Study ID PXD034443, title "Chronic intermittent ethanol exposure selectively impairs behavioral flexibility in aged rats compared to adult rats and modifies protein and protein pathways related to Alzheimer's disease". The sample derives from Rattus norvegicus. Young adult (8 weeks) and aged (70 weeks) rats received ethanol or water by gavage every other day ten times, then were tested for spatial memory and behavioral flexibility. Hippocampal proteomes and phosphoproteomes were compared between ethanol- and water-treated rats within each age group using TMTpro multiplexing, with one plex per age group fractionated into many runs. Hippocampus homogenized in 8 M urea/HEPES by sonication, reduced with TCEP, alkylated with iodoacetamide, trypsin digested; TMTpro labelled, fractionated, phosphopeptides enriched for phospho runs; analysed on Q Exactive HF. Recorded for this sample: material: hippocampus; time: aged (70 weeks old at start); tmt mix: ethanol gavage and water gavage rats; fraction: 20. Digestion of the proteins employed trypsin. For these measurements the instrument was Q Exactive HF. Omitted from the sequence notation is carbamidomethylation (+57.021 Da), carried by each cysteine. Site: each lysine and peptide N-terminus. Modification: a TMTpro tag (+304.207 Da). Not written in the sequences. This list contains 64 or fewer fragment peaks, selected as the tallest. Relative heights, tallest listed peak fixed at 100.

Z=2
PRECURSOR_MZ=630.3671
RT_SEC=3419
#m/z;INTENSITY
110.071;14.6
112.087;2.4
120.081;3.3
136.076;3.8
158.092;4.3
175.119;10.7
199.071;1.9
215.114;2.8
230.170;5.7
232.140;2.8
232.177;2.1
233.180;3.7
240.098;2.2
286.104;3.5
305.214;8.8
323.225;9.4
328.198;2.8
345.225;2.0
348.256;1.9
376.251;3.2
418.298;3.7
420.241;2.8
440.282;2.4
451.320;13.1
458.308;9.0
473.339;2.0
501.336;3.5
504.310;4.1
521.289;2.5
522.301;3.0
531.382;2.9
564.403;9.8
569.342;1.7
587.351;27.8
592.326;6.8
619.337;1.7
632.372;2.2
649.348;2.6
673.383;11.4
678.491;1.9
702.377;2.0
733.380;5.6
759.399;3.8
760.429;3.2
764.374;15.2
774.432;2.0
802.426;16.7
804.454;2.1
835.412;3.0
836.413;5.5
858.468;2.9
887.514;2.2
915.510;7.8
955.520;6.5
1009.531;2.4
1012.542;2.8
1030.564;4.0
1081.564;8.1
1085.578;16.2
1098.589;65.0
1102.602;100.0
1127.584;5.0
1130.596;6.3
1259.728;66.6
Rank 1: PVGDELLGR, probability 0.99
Modified residues: only the fixed ones
Elemental formula: C49[13C]7H95N13[15N]2O17
Precursor error: -0.7 ppm
Matched intensity: 35%
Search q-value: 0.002
Measured neutral mass: 1258.720 Da
Termini: one end was not made by the enzyme
Residues whose order the peaks leave open: none
Assigned peaks:
R-NH3 immonium 112.087
y1-NH3 158.092
y1 175.119
y2-NH3 215.114
y2 232.140
whole tag 305.214
y3-NH3 328.198
y3 345.225
y4 458.308
a2 473.339
b2 501.336
y5-H2O 569.342
y5 587.351
b4 673.383
y6 702.377
y7 759.399
a5 774.432
b5 802.426
y8 858.468
a6 887.514
b6 915.510
parent 1259.728